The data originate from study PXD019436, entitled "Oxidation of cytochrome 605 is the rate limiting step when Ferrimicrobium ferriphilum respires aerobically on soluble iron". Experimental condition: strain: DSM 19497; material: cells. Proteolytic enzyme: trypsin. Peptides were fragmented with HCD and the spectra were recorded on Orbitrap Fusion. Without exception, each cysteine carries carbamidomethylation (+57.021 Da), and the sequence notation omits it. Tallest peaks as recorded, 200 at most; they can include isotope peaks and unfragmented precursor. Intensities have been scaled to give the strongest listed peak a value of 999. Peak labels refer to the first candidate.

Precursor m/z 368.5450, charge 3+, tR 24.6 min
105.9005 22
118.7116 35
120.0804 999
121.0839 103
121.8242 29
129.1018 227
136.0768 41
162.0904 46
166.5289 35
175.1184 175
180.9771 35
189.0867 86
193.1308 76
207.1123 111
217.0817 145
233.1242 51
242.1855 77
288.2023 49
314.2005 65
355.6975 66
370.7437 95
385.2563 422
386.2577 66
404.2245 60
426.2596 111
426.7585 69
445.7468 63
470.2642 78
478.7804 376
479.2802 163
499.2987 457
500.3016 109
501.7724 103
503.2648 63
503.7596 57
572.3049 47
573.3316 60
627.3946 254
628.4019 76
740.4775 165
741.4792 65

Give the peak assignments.
y1 at 175.12 | y2 at 288.20 | y3 at 385.26 | y3^2 at 193.13 | y4 at 499.30 | y5 at 627.39 | y5^2 at 314.20 | y6 at 740.48 | y6^2 at 370.74 | y8^2 at 478.78 | y7-H2O^2 at 426.26 | y8-NH3^2 at 470.26 | a2 at 207.11 | internal-SE-CO at 189.09 | internal-SE at 217.08 | internal-LK at 242.19 | immonium F at 120.08 | immonium F iso1 at 121.08 | y3 iso1 at 386.26 | y7-H2O^2 iso1 at 426.76 | y8^2 iso1 at 479.28 | y4 iso1 at 500.30 | y5 iso1 at 628.40 | y6 iso1 at 741.48

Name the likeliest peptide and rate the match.
1. FSELKNPLR, probability 0.99

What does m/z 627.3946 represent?
Peak m/z 627.3946 -> y5: the last 5 residues (KNPLR), charge 1+.

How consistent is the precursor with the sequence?
Calculated m/z: 368.5451; error: -0.3 ppm.

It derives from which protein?
SkfA peptide export ATP-binding protein SkfE (skfE, A0A0D8FUJ5), residues 65 to 73.